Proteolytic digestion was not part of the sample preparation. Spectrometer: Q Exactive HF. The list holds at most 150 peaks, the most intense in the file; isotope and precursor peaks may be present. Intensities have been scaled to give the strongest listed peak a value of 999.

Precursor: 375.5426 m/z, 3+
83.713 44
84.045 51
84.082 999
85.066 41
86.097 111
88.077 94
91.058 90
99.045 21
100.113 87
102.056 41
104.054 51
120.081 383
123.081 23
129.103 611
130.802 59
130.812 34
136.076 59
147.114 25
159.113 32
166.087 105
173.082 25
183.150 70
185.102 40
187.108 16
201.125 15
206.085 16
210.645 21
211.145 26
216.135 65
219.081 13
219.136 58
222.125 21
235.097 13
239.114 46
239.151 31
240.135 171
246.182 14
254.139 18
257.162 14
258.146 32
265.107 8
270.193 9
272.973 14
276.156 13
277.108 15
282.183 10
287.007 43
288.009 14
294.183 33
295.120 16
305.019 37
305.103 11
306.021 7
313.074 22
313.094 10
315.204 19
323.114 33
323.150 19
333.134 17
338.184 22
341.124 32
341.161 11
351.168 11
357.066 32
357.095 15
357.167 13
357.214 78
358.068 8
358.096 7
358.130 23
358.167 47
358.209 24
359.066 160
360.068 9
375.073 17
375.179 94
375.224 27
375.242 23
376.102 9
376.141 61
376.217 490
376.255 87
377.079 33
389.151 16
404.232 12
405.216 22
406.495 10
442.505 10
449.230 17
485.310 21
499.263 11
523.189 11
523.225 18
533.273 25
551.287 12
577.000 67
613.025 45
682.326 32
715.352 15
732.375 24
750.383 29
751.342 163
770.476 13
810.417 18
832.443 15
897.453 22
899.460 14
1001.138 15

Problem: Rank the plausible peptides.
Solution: KVSKMEQKF
Estimated confidence: confident

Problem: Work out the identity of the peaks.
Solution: y1+ 166.087, y2+ 294.183, y4+ 551.287, y5+ 682.326, y6+ 810.417, y7+ 897.453, y7++ 449.230, b3+ 315.204, y3-H2O+ 404.232, y3-NH3+ 405.216, y4-H2O+ 533.273, b2-NH3+ 211.145, immonium E-H2O 84.045, immonium K-NH3 84.082, immonium E 102.056, immonium M 104.054, immonium F 120.081

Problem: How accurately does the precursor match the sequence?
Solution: The calculated value is m/z 375.5426, and the resulting error is 0.0 ppm.

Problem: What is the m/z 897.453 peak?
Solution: At m/z 897.453: y7+, corresponding to the last 7 residues (SKMEQKF), charge 1+.